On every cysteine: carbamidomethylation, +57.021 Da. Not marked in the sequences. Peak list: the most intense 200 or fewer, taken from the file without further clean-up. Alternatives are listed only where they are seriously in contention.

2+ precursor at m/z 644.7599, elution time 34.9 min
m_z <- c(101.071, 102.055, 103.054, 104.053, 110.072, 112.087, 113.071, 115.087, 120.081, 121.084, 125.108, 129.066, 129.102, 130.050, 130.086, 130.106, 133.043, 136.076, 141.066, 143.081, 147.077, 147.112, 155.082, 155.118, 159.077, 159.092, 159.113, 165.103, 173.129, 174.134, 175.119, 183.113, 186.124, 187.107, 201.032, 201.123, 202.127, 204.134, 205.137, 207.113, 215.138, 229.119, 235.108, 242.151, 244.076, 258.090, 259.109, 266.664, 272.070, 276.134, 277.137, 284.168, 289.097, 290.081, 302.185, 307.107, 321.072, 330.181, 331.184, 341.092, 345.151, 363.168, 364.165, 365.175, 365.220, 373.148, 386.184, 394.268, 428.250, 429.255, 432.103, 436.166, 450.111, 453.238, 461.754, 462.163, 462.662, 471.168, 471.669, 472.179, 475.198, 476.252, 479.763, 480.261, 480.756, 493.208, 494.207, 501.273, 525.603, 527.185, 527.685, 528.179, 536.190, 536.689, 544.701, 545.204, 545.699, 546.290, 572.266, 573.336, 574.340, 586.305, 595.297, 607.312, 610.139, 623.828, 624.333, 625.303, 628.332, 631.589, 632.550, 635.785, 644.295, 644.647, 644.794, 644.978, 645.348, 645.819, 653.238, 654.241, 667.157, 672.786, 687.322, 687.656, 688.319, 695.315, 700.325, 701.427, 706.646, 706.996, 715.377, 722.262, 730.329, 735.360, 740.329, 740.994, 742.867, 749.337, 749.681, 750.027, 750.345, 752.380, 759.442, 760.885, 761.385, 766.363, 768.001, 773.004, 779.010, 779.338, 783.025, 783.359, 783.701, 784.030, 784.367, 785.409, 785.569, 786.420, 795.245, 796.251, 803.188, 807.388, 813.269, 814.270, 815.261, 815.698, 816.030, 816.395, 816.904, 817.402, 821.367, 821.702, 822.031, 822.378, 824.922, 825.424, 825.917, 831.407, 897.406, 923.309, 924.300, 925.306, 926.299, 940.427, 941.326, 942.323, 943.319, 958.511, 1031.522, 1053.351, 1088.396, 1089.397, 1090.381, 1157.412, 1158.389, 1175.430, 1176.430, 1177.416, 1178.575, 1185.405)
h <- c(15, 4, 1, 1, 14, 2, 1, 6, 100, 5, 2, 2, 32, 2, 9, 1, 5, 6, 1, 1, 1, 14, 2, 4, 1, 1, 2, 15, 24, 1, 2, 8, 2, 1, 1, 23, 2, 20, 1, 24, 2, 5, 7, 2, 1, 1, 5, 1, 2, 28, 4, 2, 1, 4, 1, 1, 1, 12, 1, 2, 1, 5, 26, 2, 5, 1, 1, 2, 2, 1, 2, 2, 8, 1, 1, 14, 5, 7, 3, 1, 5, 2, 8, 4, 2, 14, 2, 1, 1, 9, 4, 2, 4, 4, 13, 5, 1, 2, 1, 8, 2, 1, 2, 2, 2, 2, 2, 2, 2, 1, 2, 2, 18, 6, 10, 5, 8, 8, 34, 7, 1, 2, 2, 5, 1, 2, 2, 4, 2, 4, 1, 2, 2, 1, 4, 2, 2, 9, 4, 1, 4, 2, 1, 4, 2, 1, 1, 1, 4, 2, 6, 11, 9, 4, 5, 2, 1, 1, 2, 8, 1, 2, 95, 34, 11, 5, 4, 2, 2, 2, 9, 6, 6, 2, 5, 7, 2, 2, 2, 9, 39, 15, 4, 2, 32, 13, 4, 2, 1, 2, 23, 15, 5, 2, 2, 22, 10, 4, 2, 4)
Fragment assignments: y1 +K = 147.112 | y2 +G = 204.134 | y3 +C = 364.165 | y4 +E = 493.208 | y5 +C = 653.238 | y6 +C = 813.269 | y7 +Q = 941.326 | y7^2 = 471.168 | y8 +F = 1088.396 | y8^2 = 544.701 | y9 +S = 1175.430 | b2 +LS = 201.123 | b4 +FQ = 476.252 | y1-H2O = 129.102 | y1-NH3 = 130.086 | y2-H2O = 186.124 | y2-NH3 = 187.107 | y4-H2O = 475.198 | y7-H2O = 923.309 | y7-NH3 = 924.300 | y7-H2O^2 = 462.163 | y8-NH3^2 = 536.190 | y9-H2O = 1157.412 | b2-H2O = 183.113 | b3-H2O = 330.181 | a2 = 173.129 | internal SF-CO = 207.113 | internal SF = 235.108 | internal CE-H2O = 272.070 | internal FQ = 276.134 | internal QC = 289.097 | internal CE = 290.081 | internal SFQ = 363.168 | internal CCE-H2O = 432.103 | internal FQC = 436.166 | internal CCE = 450.111 | internal CCEC = 610.139 | imm. Q = 101.071 | imm. E = 102.055 | imm. F = 120.081 | imm. C(cam) = 133.043 | imm. F isotope = 121.084 | y1-H2O isotope = 130.106 | a2 isotope = 174.134 | b2 isotope = 202.127 | y2 isotope = 205.137 | internal FQ isotope = 277.137 | b3-H2O isotope = 331.184 | y7-H2O^2 isotope = 462.662 | y7^2 isotope = 471.669 | y4 isotope = 494.207 | y8-NH3^2 isotope = 536.689 | y8^2 isotope = 545.204 | y5 isotope = 654.241 | y6 isotope = 814.270 | y7-NH3 isotope = 925.306 | y7 isotope = 942.323 | y7 2nd isotope = 943.319 | y8 isotope = 1089.397 | y9 isotope = 1176.430
Candidate: LSFQCCECGK
Estimated confidence: 99%
Mods: only the fixed ones | Elemental formula: C51H81N15O18S3 | Calculated mass: 1287.5046 Da | Error: +0.5 ppm | Bond coverage: 9 of 9 | Protein match: Zinc finger protein 496 (ZNF496, Q96IT1) | Position in protein: 520-529 | Measured neutral mass: 1287.505 Da

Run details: Species sampled: Homo sapiens. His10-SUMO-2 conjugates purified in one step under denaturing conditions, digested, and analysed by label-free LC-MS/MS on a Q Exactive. Sample details: strain: U2OS; treatment: hydroxyurea; time: 24 h; extract: His10-SUMO-2 conjugate purification (denaturing). Digested with trypsin. The data were collected using HCD fragmentation.